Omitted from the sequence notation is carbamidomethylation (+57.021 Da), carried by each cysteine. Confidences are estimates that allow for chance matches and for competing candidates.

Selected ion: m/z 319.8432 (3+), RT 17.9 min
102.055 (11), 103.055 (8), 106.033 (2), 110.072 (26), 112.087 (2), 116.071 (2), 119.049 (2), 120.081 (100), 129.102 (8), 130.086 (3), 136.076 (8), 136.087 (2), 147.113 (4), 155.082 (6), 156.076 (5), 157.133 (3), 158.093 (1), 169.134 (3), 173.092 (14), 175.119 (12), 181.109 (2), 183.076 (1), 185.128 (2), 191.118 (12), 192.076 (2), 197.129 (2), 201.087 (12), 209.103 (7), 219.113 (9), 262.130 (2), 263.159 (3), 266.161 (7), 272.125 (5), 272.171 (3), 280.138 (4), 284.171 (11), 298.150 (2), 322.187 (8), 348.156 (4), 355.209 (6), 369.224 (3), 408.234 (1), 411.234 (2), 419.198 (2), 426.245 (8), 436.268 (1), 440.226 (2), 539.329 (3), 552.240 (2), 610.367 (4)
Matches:
- FAEALAAHK - 0.99
Mods: none
Calculated mass: 956.5080 Da
Bond coverage: 7 of 8
Protein match: Protein disulfide-isomerase (P4HB, P07237)
Residues: 34-42
Neutral mass: 956.508 Da
Specificity: one end was not made by the enzyme
Order not fixed by the main ion series: F1-A2
What each peak is: 147.113 is y1 +K, 284.171 is y2 +H, 355.209 is y3 +A, 426.245 is y4 +A, 539.329 is y5 +L, 610.367 is y6 +A, 219.113 is b2 +FA, 348.156 is b3 +E, 419.198 is b4 +A, 129.102 is y1-H2O, 130.086 is y1-NH3, 266.161 is y2-H2O, 408.234 is y4-H2O, 191.118 is a2, 157.133 is int AL-CO, 173.092 is int AE-CO, 181.109 is int AH-CO, 183.076 is int AE-H2O, 185.128 is int AL, 201.087 is int AE, 209.103 is int AH, 272.125 is int AEA, 280.138 is int AAH, 102.055 is imm. E, 110.072 is imm. H, 120.081 is imm. F

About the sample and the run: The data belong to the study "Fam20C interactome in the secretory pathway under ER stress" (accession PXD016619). The sample originates from Homo sapiens. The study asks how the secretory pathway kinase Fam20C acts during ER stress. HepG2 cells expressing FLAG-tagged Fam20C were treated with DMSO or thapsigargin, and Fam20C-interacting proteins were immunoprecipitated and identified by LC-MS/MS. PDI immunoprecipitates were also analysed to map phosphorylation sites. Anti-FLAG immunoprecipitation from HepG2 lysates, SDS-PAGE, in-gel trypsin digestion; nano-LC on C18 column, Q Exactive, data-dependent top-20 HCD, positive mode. Recorded for this sample: strain: HepG2; material: cells; genotype: FLAG-tagged Fam20C overexpression; extract: anti-FLAG immunoprecipitation, in-gel digest. Digestion protease: trypsin. Instrument: Q Exactive (fragmentation by HCD).